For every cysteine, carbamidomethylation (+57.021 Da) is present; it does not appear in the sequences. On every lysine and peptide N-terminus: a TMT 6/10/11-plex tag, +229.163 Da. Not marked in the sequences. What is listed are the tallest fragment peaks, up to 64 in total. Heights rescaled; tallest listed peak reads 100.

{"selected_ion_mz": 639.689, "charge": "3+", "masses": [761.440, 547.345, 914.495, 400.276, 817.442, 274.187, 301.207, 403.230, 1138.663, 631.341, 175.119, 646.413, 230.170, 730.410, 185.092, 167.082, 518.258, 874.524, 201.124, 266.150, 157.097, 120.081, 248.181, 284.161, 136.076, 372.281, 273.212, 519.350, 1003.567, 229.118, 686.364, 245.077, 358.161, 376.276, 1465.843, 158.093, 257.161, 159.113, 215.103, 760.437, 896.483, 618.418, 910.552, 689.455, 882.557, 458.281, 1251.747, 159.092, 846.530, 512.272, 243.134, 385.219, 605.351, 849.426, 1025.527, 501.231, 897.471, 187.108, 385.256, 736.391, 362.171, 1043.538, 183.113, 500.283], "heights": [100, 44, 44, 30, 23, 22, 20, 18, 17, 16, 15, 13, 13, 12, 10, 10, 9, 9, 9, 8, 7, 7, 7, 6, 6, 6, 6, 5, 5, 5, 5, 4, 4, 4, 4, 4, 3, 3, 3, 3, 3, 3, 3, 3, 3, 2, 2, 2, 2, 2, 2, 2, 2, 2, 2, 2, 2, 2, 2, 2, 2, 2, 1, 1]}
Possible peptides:
#1 AVFVDLEPSVIDEVR (99%)
Modified residues: only the fixed ones; Formula: C84[13C]4H142N19[15N]O27; Calculated monoisotopic mass: 1916.0458 Da; Intensity explained: 88%; Bond coverage: 14 of 14; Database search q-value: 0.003; Order not fixed by the main ion series: none
Annotated peaks:
175.119: y1
274.187: y2
403.230: y3
518.258: y4
631.341: y5
730.410: y6
817.442: y7
914.495: y8
1043.538: y9
301.207: b1
400.276: b2
547.345: b3
646.413: b4
761.440: b5
874.524: b6
1003.567: b7
158.093: y1-NH3
257.161: y2-NH3
385.219: y3-H2O
501.231: y4-NH3
896.483: y8-H2O
897.471: y8-NH3
1025.527: y9-H2O
273.212: a1
372.281: a2
519.350: a3
618.418: a4
846.530: a6
157.097: int PS-CO
159.113: int SV-CO
167.082: int PS-H2O
185.092: int PS
187.108: int SV
201.124: int DL-CO
215.103: int VD
229.118: int DL
243.134: int LE
245.077: int DE
266.150: int PSV-H2O
284.161: int PSV
358.161: int DLE
362.171: int FVD
512.272: int PSVID
120.081: imm F
230.170: whole tag

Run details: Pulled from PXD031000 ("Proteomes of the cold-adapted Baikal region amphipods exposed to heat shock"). Sample details: organism: Eulimnogammarus verrucosus; material: whole body; mixed conditions: heat shock (24.6 °C, 24 h), control 6 °C before and after exposition, pooled reference. The digestion used trypsin. Instrument = Q Exactive. Fragment m/z values are singly charged equivalents where a charge could be assigned, and as recorded otherwise.